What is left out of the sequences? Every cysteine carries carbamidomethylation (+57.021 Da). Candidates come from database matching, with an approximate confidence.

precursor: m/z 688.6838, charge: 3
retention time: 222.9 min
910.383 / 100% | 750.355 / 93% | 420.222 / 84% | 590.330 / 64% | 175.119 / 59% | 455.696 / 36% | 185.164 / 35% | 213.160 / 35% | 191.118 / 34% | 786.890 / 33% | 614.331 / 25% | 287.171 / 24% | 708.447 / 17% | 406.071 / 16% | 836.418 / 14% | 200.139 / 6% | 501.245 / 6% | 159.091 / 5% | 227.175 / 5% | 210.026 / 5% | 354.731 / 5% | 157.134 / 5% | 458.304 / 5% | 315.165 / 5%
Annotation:
* 175.119 = y1 +R
* 420.222 = y4 +GST
* 590.330 = y6 +GL
* 750.355 = y7 +C
* 910.383 = y8 +C
* 455.696 = y8(2+)
* 315.165 = b3 +ISN
* 501.245 = b4 +W
* 614.331 = b5 +L
* 287.171 = a3
* 227.175 = int(LL)
* 159.091 = immonium W
First choice: ISNWLLLGSGLCCGLGSTR
Reliability: 90%
Other contenders: none in contention
PTMs: only the fixed ones; Formula: C88H146N26O27S2; Calculated monoisotopic mass: 2063.0292 Da; Precursor mass error: +0.2 ppm; Measured neutral mass: 2063.030 Da; Residues the ladder does not order: I1-N3, L6-L11, G14-L15, G16-T18

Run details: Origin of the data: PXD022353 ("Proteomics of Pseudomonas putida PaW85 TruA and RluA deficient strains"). Taxon: Pseudomonas putida KT2440. The sample: strain: PaW85 (KT2440 isogenic); material: whole cells; genotype: rluA deletion; medium: M9 glucose + casamino acids; time: mid-log phase. Enzyme used for proteolysis: trypsin. For these measurements the instrument was LTQ Orbitrap XL.